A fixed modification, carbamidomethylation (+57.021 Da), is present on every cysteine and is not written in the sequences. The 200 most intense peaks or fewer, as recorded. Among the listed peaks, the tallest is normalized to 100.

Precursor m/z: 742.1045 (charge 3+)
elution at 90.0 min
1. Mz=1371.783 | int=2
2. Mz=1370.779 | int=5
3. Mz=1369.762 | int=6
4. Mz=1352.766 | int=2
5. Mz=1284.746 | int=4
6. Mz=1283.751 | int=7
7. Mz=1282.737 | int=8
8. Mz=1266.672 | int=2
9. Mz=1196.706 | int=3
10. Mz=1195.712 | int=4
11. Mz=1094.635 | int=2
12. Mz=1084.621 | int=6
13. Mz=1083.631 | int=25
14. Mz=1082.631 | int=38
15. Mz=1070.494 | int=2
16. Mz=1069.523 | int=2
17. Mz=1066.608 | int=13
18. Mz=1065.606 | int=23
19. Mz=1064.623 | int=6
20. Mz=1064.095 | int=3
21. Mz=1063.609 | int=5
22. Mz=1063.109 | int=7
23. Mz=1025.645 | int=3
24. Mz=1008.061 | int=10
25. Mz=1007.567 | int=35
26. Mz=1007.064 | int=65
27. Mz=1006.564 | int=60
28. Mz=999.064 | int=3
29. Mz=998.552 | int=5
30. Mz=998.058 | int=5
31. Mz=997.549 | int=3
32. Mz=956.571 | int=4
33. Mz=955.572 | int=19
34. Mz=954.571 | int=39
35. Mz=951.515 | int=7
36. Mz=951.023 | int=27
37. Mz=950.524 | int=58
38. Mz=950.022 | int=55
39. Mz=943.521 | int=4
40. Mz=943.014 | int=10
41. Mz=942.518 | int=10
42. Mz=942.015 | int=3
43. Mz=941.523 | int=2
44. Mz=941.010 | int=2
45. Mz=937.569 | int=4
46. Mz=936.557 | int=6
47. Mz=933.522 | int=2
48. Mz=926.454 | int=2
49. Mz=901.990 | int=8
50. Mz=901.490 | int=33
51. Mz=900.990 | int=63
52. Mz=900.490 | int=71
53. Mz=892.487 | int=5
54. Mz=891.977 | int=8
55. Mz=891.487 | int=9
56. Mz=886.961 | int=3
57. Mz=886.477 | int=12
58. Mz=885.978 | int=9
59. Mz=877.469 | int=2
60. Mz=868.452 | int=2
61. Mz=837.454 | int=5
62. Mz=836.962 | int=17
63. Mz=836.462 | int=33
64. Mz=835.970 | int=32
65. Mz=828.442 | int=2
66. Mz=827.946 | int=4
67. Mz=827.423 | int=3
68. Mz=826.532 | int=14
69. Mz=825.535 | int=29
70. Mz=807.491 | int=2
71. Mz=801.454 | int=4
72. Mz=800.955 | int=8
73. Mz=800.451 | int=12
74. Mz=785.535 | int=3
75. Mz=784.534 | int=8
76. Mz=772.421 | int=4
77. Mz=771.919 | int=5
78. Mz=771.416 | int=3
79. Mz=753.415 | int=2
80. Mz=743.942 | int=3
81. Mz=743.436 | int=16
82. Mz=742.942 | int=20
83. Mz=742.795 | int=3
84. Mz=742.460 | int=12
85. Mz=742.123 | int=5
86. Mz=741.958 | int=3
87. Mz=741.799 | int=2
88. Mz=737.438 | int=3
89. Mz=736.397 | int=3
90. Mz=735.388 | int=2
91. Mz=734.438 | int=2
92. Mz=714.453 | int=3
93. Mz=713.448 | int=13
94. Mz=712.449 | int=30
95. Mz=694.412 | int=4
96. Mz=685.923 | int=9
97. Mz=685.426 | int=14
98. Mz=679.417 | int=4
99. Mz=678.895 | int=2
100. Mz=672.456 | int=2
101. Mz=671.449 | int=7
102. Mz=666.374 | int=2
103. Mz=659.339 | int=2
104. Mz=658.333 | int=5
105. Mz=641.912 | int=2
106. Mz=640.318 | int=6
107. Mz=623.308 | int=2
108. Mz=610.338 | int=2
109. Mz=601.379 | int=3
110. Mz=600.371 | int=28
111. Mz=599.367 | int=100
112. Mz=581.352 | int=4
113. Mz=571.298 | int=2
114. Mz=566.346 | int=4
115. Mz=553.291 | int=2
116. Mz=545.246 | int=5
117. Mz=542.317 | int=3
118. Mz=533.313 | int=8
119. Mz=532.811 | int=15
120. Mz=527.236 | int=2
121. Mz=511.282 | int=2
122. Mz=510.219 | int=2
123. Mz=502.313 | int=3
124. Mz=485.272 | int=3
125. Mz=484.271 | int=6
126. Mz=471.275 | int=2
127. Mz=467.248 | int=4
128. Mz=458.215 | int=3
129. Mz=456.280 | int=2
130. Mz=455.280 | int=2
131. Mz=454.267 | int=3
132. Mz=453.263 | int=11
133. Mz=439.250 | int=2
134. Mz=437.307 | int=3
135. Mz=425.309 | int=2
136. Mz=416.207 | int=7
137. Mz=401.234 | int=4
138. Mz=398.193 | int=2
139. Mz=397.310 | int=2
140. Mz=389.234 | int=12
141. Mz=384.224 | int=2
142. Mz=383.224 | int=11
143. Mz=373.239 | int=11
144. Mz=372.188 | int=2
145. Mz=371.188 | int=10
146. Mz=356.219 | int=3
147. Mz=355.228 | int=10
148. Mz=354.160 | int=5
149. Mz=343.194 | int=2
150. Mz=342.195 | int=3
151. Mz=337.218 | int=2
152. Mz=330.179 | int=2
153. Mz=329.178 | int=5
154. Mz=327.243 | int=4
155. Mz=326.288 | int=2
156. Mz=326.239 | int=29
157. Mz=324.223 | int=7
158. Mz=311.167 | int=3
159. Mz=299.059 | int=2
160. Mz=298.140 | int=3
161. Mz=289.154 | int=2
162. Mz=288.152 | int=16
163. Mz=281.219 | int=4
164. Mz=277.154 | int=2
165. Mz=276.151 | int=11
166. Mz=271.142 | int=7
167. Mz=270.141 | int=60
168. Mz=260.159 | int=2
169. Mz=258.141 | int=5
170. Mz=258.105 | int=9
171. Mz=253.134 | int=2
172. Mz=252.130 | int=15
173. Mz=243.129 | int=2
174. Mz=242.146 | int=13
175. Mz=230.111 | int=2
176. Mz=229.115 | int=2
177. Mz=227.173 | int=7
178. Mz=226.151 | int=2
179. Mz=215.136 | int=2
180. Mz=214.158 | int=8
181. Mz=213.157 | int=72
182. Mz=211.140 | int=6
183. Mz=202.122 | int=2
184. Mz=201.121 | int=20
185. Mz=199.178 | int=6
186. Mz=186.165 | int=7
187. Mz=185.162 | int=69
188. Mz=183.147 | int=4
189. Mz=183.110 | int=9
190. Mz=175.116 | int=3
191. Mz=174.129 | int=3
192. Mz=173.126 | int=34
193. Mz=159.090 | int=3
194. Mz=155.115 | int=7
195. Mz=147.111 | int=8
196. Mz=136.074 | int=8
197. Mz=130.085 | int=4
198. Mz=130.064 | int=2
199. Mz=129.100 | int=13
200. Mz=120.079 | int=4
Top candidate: VLLVEADDSTRQIIAALLRK
Conf.: 0.99
Mass error: -1.5 ppm | Precursor neutral mass: 2223.292 Da | Residues the ladder does not order: T10-I13, A15-R19
What each peak is: y1-H2O 129.100, y1-NH3 130.085, y1 147.111, a2 185.162, a2 isotope 186.165, b2 213.157, b2 isotope 214.158, b3 326.239, b3 isotope 327.243, int(LVE) 342.195, int(QII) 355.228, a4 397.310, b4 425.309, int(LLVE) 455.280, y11^2 641.912, y6 671.449, y6 isotope 672.456, y12^2 685.426, y12^2 isotope 685.923, y7 784.534, y7 isotope 785.535, y14^2 800.451, y14^2 isotope 800.955, y14^2 2nd isotope 801.454, y15^2 835.970, y16-H2O^2 891.487, y16-NH3^2 891.977, y16^2 900.490, y16^2 isotope 900.990, y16^2 2nd isotope 901.490, y16^2 3rd isotope 901.990, y17-H2O^2 941.010, y17^2 950.022, y17^2 isotope 950.524, y17^2 2nd isotope 951.023, y18-NH3^2 998.058, y18-NH3^2 isotope 998.552, y18^2 1006.564, y18^2 isotope 1007.064, y18^2 2nd isotope 1007.567, y18^2 3rd isotope 1008.061, y19^2 1063.109, y19^2 isotope 1063.609

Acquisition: The origin of the sample is Arabidopsis thaliana. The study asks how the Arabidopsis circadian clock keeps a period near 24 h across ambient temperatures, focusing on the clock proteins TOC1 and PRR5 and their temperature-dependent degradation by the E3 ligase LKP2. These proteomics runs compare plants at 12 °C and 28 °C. Protease: trypsin. Instrument and fragmentation method: Orbitrap Exploris 480, HCD.